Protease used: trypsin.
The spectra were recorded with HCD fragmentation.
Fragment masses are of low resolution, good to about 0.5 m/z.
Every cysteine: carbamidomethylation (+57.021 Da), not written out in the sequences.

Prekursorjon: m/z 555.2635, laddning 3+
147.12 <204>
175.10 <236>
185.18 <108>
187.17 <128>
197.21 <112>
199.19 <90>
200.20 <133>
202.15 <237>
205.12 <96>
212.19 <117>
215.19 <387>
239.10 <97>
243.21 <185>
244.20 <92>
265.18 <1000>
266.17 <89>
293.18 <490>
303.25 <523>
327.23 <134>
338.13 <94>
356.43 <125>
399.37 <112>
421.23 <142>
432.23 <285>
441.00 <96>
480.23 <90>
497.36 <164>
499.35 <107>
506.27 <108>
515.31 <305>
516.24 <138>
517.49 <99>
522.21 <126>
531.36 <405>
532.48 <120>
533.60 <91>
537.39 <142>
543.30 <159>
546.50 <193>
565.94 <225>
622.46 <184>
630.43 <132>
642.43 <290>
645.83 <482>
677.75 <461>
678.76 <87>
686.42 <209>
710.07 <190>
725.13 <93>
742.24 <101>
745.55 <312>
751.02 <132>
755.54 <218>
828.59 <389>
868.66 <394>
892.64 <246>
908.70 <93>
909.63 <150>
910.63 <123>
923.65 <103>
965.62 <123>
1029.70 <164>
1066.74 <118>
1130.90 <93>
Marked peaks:
ion	m/z
a(2)	265.18
y(2)	303.25
b(2)	293.18
y(4)	531.36
b(12)++ or y(6)	745.55
y(8)++	515.31
y(3)	432.23
y(7)	892.64
y(1)	175.10
y(9)++	565.94
y(11)++	686.42
y(10)++	622.46
y(8)	1029.70
b(3)	421.23
y(5)	630.43
y(12)++	751.02
y(4) M+1	532.48
Candidates, best first:
1. YEQLTHM(+15.99)DVVEQR (0.99)
Modified residues: oxidation on M7 | Explained intensity: 40% | Measured neutral mass: 1662.769 Da